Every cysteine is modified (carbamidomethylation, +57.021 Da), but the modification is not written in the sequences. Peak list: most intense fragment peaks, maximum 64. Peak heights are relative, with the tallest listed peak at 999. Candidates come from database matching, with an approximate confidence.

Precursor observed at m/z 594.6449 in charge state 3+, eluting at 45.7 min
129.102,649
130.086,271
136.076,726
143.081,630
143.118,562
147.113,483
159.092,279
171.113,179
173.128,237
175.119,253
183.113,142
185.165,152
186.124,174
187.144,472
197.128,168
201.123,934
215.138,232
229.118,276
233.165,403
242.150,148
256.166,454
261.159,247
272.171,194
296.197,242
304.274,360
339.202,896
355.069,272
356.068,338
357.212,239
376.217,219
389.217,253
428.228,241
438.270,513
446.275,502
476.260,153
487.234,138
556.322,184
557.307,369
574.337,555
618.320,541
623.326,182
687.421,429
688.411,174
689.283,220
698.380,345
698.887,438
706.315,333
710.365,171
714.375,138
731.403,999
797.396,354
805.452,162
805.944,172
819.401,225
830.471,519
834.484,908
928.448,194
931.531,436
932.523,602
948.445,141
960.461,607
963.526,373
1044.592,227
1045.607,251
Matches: {"GKYQDNLEFLQWLK": "99%"}
Chemical formula: C84H124N20O23
Precursor error: -1.1 ppm
Explained intensity: 32%
Backbone bonds with an ion: 8 of 13
Source protein: Putative microtubule-associated protein RP/EB family (TGGT1_227650, A0A125YQN6)
Location: 114-127
Taxon: Toxoplasma gondii
Observed mass: 1780.913 Da
Marked peaks: y6 at 834.484, immonium Y at 136.076, y1-H2O at 129.102, y4 at 574.337, y3 at 446.275, y1 at 147.113, y5 at 687.421, y7 at 963.526, y4-NH3 at 557.307, b6 at 706.315, immonium W at 159.092, y1-NH3 at 130.086, int FLQ at 389.217, int LQW at 428.228, b7 at 819.401, b6-NH3 at 689.283, y4-H2O at 556.322, b2 at 186.124, b8 at 948.445

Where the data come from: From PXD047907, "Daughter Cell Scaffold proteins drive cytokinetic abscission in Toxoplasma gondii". The sample under study is from Toxoplasma gondii GT1. Tachyzoite lysates immunoprecipitated with anti-HA (Protein A beads); inputs urea/trypsin digested, IPs digested with iST kit (Trypsin/LysC); nanoLC C18 90 min gradient on Q Exactive HF, DDA top20 HCD. Experimental condition: material: tachyzoites. Enzyme: trypsin.